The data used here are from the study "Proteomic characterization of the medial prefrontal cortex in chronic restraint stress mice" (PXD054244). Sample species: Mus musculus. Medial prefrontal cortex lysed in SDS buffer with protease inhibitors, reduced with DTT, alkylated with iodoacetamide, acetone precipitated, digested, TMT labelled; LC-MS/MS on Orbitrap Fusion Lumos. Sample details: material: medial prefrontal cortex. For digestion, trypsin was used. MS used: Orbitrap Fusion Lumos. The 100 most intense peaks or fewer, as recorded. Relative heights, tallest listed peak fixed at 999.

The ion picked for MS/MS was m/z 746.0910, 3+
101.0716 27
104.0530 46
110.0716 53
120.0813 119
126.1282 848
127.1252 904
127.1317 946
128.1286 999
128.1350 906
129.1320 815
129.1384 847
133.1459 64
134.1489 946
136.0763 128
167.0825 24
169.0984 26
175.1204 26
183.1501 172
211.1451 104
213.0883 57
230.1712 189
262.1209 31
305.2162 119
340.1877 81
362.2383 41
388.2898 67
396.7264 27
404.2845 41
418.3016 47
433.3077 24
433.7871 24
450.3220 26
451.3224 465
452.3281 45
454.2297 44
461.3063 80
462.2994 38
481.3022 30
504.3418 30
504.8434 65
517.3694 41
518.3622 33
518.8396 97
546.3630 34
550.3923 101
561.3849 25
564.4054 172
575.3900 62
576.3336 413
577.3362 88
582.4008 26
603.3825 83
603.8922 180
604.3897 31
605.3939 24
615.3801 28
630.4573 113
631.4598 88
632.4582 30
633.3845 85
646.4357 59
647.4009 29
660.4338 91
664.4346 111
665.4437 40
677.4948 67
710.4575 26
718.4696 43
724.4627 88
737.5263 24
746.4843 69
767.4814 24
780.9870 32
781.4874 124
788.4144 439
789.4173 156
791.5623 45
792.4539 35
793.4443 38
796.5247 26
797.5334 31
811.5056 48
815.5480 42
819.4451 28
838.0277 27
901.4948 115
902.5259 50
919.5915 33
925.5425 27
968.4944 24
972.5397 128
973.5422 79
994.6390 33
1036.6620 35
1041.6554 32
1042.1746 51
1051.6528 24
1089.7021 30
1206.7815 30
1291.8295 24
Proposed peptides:
- (tmtpro)-GVDPDLAPLENFNVK(tmtpro), firm, 99%
Mass error: +5.2 ppm; Share of listed intensity explained: 73%; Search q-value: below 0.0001; From protein: Disheveled-associated activator of morphogenesis 2 (Daam2, Q80U19); Protein's organism: Mus musculus; Residues whose order the peaks leave open: P4-D5, P8-E10
Annotated peaks:
mz,ion
120.0813,Imm-F
126.1282,reporter
127.1252,reporter
127.1317,reporter
128.1286,reporter
128.1350,reporter
129.1320,reporter
129.1384,reporter
133.1459,reporter
134.1489,reporter
305.2162,cleaved tag
340.1877,internal PLE
362.2383,b1
433.3077,a2
451.3224,y1
452.3281,y1 M+1
454.2297,internal PLEN
461.3063,b2
550.3923,y2
576.3336,b3
577.3362,b3 M+1
647.4009,y3-NH3
664.4346,y3
665.4437,y3 M+1
788.4144,b5
789.4173,b5 M+1
811.5056,y4
901.4948,b6
925.5425,y5
972.5397,b7
973.5422,b7 M+1